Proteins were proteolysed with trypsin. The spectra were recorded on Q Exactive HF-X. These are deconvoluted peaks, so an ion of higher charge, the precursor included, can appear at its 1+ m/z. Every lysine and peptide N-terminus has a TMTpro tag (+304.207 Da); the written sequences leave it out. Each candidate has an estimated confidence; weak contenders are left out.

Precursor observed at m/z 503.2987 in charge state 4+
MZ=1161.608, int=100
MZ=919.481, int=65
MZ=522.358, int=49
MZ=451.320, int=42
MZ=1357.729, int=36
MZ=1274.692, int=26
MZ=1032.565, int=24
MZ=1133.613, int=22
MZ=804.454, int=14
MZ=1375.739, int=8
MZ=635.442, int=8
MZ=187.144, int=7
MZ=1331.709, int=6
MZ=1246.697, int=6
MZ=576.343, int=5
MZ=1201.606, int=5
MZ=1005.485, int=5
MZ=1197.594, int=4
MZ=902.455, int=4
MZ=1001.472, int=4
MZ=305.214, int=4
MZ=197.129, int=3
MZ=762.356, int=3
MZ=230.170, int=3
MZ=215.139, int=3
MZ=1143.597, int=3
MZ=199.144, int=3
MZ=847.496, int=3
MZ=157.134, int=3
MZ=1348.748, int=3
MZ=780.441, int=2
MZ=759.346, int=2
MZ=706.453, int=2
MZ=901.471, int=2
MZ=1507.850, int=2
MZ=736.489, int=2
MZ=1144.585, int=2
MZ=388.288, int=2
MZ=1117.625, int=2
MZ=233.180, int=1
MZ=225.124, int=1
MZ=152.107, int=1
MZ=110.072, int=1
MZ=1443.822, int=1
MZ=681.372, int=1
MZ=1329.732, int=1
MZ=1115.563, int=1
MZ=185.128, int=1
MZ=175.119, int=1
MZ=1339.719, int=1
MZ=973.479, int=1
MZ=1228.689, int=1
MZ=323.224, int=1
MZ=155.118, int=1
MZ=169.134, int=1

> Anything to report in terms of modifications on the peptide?
No, none to report.

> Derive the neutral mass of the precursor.
Subtract 1.00728 from the m/z and multiply the result by 4: 2009.166 Da.

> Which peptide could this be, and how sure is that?
RDIDDLELTLAK
Est. probability: 99%

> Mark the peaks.
LA-CO internal at 157.134 | LA internal at 185.128 | LT-CO internal at 187.144 | LT-H2O internal at 197.129 | LT internal at 215.139 | tag ion at 305.214 | y1 at 451.320 | y2 at 522.358 | b2 at 576.343 | y3 at 635.442 | y4 at 736.489 | b11++ at 780.441 | b4 at 804.454 | b5-H2O at 901.471 | b5-NH3 at 902.455 | b5 at 919.481 | b6 at 1032.565 | a7 at 1133.613 | b7-H2O at 1143.597 | b7-NH3 at 1144.585 | b7 at 1161.608 | a8 at 1246.697 | b8 at 1274.692 | b9-H2O at 1357.729 | b9 at 1375.739

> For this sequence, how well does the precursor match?
The theoretical value, m/z 503.2986, yields a relative error of +0.1 ppm.